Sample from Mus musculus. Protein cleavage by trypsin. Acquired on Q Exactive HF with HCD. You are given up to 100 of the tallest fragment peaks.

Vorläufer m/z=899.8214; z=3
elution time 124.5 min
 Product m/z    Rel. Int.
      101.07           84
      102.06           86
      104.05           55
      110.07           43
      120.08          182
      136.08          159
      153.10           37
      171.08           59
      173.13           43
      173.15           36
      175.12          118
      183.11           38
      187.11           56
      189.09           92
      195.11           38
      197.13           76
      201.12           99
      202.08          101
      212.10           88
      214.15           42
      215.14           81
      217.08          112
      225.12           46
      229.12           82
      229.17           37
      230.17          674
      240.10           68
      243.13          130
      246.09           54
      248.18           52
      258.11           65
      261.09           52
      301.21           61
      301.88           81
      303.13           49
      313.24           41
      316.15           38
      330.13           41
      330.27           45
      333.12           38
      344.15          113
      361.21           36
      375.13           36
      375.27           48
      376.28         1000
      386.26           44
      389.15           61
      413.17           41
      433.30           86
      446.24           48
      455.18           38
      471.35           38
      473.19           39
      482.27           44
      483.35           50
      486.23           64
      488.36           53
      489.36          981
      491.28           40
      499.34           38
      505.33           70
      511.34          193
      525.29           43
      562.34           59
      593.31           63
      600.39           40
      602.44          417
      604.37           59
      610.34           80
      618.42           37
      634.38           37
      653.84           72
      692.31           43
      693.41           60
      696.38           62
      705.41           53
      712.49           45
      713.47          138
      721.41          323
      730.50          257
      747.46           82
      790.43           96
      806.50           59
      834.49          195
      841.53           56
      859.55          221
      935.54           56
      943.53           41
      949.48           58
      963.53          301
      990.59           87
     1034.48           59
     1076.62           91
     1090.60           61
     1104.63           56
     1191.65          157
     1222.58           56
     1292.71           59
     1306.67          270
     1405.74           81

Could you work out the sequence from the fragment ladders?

Precursor m/z 899.8214, charge 3+, neutral mass 2696.442 Da.

We read the y series from the C-terminus, starting from water plus a proton (19.018):
y1 376.28: +357.26 = K(+229.16)
y2 489.36: +113.08 = L/I
y3 602.44: +113.08 = L/I
y4 730.50: +128.06 = Q
y5 859.55: +129.05 = E
y6 990.59: +131.04 = M
y7 1104.63: +114.04 = N
y9 1292.71: +188.08 = a mass that would fit G + M, or S + T
Gap from the last y ion to MH+: 1404.74 = residues left unassigned

We read the b series from the N-terminus, starting from a proton (1.007):
b2 217.08: +216.07 = a mass that would fit D + T, or E + S
b4 721.41: +504.33 = a mass that would fit F + K(+229.16)
b5 834.49: +113.08 = L/I
b6 963.53: +129.04 = E
b7 1076.62: +113.09 = L/I
b8 1191.65: +115.03 = D
b9 1306.67: +115.02 = D
b10 1405.74: +99.07 = V

Combined: <gap 216.07><gap 504.33>LELDDV<gap 188.08>NMEQLLK(tmt). These steps give only the mass of each gap. Each L may be isoleucine.

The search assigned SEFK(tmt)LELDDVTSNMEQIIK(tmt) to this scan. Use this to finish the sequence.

SE weighs 216.075, for the gap of 216.07.
FK(tmt) weighs 504.326, for the gap of 504.33.
TS weighs 188.080, for the gap of 188.08.
Whole peptide: calculated 2696.435 Da, measured 2696.442.

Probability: 0.99
Ion assignments: y1 (376.28); y2 (489.36); cleaved tag (230.17); y3 (602.44); b4 (721.41); b6 (963.53); b9 (1306.67); y4 (730.50); y5 (859.55); b5 (834.49); imm F (120.08); b8 (1191.65); y4-NH3 (713.47); int LE (243.13); int LDD (344.15); b2 (217.08); int SN (202.08); int VT (201.12); a2 (189.09); b7 (1076.62); y6 (990.59); imm E (102.06); imm Q (101.07); int EFK(tmt)L (747.46); int LD (229.12); b10 (1405.74); int LE-CO (215.14); b9^2 (653.84); int FK(tmt) (505.33); int EQ-H2O (240.10); int EQ (258.11); int MEQ (389.15); a4 (693.41); y9 (1292.71); a5 (806.50); a6 (935.54); y5-H2O (841.53); y7 (1104.63); imm M (104.05); int NM (246.09); int ME (261.09); int TSN (303.13); int LE-H2O (225.12); y4-H2O (712.49); b6^2 (482.27); int VT-CO (173.13); int DDV (330.13); int K(tmt)LE (600.39); int ELDD (473.19); int SNM (333.12); int DVT (316.15); int VT-H2O (183.11); y2-H2O (471.35); int EFK(tmt) (634.38); int FK(tmt)L (618.42); int NME (375.13); b4^2 (361.21)